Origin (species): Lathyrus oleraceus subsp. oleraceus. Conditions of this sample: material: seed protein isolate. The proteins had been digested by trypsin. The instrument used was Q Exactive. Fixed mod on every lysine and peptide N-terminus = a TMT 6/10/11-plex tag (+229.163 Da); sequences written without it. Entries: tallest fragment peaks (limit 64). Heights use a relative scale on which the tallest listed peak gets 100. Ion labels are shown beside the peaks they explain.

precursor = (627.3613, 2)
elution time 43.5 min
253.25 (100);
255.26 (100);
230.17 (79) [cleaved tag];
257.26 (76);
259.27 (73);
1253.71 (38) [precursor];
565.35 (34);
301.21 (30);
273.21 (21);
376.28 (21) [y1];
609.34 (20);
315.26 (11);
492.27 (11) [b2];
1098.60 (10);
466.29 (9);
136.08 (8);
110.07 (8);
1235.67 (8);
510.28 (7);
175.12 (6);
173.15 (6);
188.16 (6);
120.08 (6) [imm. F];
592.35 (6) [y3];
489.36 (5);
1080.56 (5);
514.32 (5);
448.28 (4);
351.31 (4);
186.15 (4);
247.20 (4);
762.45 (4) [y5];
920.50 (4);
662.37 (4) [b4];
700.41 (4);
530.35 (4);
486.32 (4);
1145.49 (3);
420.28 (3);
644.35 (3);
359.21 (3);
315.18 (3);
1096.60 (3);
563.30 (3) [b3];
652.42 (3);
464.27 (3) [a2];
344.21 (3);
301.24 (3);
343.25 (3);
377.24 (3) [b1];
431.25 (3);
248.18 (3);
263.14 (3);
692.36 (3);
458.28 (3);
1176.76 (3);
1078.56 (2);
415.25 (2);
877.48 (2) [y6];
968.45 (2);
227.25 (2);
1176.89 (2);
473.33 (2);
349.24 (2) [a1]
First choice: FDAVSEK
Confidence in the match: 0.90
Could also be: n/a
Elemental formula: C51[13C]8H94N10[15N]2O17
Calculated monoisotopic mass: 1252.7069 Da
Explained intensity: 22%
Bond coverage: 5 of 6
Protein match: MGS-like domain-containing protein (KIW84_056180, A0A9D5AKZ2)
Organism: Pisum sativum
Residues the ladder does not order: S5-E6